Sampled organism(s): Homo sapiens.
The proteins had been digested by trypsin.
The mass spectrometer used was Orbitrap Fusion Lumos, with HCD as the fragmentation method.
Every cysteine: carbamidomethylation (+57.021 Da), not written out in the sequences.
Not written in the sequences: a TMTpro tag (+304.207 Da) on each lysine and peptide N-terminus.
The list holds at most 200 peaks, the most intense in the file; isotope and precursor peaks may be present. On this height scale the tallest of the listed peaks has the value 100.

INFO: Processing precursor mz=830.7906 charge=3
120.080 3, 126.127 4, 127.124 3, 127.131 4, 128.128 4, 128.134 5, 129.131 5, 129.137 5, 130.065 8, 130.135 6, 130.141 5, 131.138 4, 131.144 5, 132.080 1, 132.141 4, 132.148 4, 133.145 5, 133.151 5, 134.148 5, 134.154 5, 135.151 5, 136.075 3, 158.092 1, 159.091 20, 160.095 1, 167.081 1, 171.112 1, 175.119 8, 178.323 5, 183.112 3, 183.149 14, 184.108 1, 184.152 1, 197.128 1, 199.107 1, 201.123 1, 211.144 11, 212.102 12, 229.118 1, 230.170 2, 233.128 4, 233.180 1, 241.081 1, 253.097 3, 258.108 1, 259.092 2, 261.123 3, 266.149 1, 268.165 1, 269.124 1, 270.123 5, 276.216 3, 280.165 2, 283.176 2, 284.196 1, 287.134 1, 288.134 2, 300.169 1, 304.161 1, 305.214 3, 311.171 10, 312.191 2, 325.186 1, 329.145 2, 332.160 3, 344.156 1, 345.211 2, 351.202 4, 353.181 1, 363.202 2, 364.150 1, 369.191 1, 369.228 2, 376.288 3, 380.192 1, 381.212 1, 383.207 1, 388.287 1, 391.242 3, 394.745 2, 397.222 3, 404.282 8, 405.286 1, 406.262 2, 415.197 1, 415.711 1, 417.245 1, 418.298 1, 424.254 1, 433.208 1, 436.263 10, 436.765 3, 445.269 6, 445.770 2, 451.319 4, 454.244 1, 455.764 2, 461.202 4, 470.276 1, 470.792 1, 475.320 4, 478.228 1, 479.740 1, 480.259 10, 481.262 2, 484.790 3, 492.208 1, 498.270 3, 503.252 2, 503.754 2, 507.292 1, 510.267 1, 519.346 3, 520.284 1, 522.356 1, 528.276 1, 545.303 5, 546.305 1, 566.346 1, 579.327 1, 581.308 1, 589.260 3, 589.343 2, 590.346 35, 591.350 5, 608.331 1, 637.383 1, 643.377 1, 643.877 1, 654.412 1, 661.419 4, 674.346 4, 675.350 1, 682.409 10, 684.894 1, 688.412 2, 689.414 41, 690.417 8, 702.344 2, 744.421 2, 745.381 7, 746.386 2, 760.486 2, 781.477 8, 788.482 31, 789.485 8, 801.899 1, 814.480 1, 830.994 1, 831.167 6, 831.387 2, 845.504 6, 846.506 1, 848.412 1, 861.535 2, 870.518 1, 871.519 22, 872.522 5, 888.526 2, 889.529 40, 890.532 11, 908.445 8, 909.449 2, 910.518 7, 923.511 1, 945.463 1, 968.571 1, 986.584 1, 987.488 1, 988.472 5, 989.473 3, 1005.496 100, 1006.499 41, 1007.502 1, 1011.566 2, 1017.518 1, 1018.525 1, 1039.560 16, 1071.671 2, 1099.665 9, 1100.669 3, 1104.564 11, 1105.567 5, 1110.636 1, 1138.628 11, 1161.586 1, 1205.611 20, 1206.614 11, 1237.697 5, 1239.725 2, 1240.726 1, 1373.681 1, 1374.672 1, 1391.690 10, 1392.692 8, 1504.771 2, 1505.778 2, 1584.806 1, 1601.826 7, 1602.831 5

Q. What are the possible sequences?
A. VADVVTPLWTVPYAEQLER (confidence 99%)

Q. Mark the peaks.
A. reporter (126.127); reporter (127.124); reporter (127.131); reporter (128.128); reporter (128.134); reporter (129.131); reporter (129.137); reporter (130.135); reporter (130.141); reporter (131.138); reporter (131.144); reporter (132.141); reporter (132.148); reporter (133.145); reporter (133.151); reporter (134.148); reporter (134.154); reporter (135.151); Imm-Y (136.075); y1-NH3 (158.092); Imm-W (159.091); Imm-W+i (160.095); int(TP-CO) (171.112); y1 (175.119); int(VT-H2O) (183.112); int(PL-CO) (183.149); int(PL-CO)+i (184.152); int(VP) (197.128); int(TP) (199.107); int(VT) (201.123); int(PL) (211.144); int(PY-CO) (233.128); int(EQ) (258.108); int(PY) (261.123); int(WT-H2O) (270.123); y2-NH3 (287.134); int(WT) (288.134); int(LW) (300.169); y2 (304.161); tag ion (305.214); int(TPL) (312.191); int(AEQ) (329.145); int(PYA) (332.160); int(YAE) (364.150); a1 (376.288); int(PLW) (397.222); b1 (404.282); b1+i (405.286); y3 (417.245); int(PYAE) (461.202); b2 (475.320); int(YAEQ) (492.208); int(TPLW) (498.270); y8^2 (503.252); y8^2+i (503.754); y4-NH3 (528.276); y4 (545.303); y4+i (546.305); int(PYAEQ) (589.260); b3 (590.346); b3+i (591.350); a4 (661.419); y5 (674.346); y5+i (675.350); b4 (689.414); b4+i (690.417); int(PYAEQL) (702.344); y6 (745.381); y6+i (746.386); a5 (760.486); b5 (788.482); b5+i (789.485); a6 (861.535); b6-H2O (871.519); b6-H2O+i (872.522); b6 (889.529); b6+i (890.532); y7 (908.445); y7+i (909.449); b7-H2O (968.571); b7 (986.584); y8-H2O (987.488); y8-NH3 (988.472); y8-NH3+i (989.473); y8 (1005.496); y8+i (1006.499); y8+2i (1007.502); a8 (1071.671); b8 (1099.665); b8+i (1100.669); y9 (1104.564); y9+i (1105.567); y10 (1205.611); y10+i (1206.614); y11-H2O (1373.681); y11 (1391.690); y11+i (1392.692); y12 (1504.771); y12+i (1505.778); y13-NH3 (1584.806); y13 (1601.826); y13+i (1602.831)

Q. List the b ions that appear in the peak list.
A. b1, b2, b3, b4, b5, b6, b7 and b8.